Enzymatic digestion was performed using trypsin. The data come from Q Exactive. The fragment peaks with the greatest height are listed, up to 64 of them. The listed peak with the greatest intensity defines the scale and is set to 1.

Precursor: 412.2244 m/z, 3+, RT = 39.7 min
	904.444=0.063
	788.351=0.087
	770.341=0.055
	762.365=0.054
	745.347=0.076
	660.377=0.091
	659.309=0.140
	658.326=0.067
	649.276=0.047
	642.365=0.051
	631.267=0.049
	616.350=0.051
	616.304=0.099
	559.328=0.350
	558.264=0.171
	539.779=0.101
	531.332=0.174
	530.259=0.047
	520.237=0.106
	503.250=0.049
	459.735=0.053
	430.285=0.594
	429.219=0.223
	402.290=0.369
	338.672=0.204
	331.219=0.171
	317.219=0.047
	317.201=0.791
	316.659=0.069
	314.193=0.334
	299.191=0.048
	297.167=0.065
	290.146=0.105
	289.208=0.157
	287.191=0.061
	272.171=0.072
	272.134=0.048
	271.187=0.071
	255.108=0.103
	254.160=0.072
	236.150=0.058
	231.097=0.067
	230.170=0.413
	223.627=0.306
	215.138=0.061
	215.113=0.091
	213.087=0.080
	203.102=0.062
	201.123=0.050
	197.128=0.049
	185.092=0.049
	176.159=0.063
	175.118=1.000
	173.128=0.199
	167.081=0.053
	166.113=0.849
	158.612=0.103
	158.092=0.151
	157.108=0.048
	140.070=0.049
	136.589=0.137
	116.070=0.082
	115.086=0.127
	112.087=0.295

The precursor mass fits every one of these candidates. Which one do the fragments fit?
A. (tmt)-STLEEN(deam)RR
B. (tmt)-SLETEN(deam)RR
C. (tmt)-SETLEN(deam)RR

B ((tmt)-SLETEN(deam)RR). The b and y ion matches total 9 for A, 11 for B and 8 for C.

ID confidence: 99%
Explained peaks: 112.087 is imm. R-NH3, 157.108 is y1-H2O, 158.092 is y1-NH3, 166.113 is y2++, 175.118 is y1, 203.102 is int(ET-CO), 213.087 is int(ET-H2O), 215.113 is y3-NH3++, 223.627 is y3++, 230.170 is whole tag, 231.097 is int(ET), 272.134 is int(N(deam)R), 289.208 is a1, 314.193 is y2-NH3, 317.201 is b1, 331.219 is y2, 338.672 is y5++, 402.290 is a2, 429.219 is y3-NH3, 430.285 is b2, 459.735 is y7++, 531.332 is a3, 558.264 is y4-NH3, 559.328 is b3, 642.365 is b4-H2O, 658.326 is y5-H2O, 659.309 is y5-NH3, 660.377 is b4, 788.351 is y6-NH3, 904.444 is b6